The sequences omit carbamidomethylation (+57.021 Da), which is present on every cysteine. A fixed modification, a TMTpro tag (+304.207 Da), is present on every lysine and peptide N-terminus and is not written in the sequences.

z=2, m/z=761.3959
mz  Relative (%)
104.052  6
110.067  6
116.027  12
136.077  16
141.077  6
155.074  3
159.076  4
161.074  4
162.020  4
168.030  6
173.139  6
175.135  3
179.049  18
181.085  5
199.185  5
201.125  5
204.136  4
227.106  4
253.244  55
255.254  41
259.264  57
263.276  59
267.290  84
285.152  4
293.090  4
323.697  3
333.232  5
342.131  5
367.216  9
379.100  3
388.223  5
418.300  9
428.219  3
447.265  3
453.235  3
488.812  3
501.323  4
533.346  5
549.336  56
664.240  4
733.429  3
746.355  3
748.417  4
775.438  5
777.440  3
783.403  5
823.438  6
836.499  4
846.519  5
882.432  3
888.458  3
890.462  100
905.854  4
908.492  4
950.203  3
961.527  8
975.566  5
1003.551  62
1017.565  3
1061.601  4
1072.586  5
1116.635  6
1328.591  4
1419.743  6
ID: IMPEDIIINC (90%)
PTMs: only the fixed ones
Theoretical neutral mass: 1520.7903 Da
Mass error: -8.6 ppm
Share of listed intensity explained: 34%
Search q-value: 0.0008
Observed mass: 1520.777 Da
Specificity: one end was not made by the enzyme
Residues the ladder does not order: P3-E4
Peak assignments: 179.05 y1, 293.09 y2, 418.30 b1, 549.34 b2, 775.44 b4, 890.46 b5, 1003.55 b6, 1116.64 b7, 342.13 internal PED, 104.05 imm. M

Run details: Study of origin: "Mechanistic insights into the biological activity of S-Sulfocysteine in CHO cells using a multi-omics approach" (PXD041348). Species: Cricetulus griseus. Conditions of this sample: run type: fraction series; strain: CHO-K1 GS; material: cells; extract: tryptic peptides, high pH reversed-phase fraction; fraction: fraction 2. Digested with trypsin. Analysis was carried out on timsTOF Pro.